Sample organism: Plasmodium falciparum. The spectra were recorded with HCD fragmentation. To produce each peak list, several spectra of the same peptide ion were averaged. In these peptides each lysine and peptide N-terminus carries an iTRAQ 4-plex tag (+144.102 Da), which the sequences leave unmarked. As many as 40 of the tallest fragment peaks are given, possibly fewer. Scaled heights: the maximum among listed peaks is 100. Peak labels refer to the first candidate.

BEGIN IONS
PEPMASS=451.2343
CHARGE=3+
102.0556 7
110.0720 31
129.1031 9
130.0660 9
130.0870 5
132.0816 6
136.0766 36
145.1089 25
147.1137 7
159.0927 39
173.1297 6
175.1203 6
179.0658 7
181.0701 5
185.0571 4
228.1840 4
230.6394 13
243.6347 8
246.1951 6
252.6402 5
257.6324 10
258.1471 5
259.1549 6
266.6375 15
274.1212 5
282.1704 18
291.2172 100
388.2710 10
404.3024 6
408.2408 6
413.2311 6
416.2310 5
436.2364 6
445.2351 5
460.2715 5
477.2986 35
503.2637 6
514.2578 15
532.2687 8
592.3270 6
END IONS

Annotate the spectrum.
291.2172 is y1 +K | 477.2986 is y2 +W | 592.3270 is y3 +D | 282.1704 is b1 +H | 445.2351 is b2 +Y | 532.2687 is b3 +S | 266.6375 is b3 2+ | 460.2715 is y2-NH3 | 230.6394 is y2-NH3 2+ | 514.2578 is b3-H2O | 257.6324 is b3-H2O 2+ | 110.0720 is H immonium | 136.0766 is Y immonium | 159.0927 is W immonium | 145.1089 is intact tag

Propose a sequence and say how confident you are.
1. HYSLDDWK, 99%

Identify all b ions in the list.
b1, b2 and b3.